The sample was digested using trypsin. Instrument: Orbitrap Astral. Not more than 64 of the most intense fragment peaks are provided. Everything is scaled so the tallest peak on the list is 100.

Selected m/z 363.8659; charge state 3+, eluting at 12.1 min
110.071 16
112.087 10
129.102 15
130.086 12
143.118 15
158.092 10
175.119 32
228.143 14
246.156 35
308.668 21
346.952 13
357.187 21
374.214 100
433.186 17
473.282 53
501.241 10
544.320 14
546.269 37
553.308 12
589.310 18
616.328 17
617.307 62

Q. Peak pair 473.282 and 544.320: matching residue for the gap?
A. Taking the difference yields 71.038, in agreement with alanine (A), residue mass 71.037.

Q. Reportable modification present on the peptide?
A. Yes. To be listed: oxidation on M1.

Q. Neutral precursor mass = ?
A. The value is 1088.576 Da, the product of (m/z − 1.00728) and 3.

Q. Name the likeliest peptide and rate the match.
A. M(+15.99)RELAVQAR (almost certain)

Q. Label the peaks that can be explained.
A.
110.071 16 unassigned
112.087 10 immonium R-NH3
129.102 15 unassigned
130.086 12 unassigned
143.118 15 unassigned
158.092 10 y1-NH3+
175.119 32 y1+
228.143 14 y2-H2O+
246.156 35 y2+
308.668 21 unassigned
346.952 13 unassigned
357.187 21 y3-NH3+
374.214 100 y3+
433.186 17 b3+
473.282 53 y4+
501.241 10 unassigned
544.320 14 y5+
546.269 37 b4+
553.308 12 b5-CH4SO+
589.310 18 a5+
616.328 17 unassigned
617.307 62 b5+

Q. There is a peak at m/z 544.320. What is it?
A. The annotation at m/z 544.320 is y5+, which stands for the last 5 residues (AVQAR), charge 1+.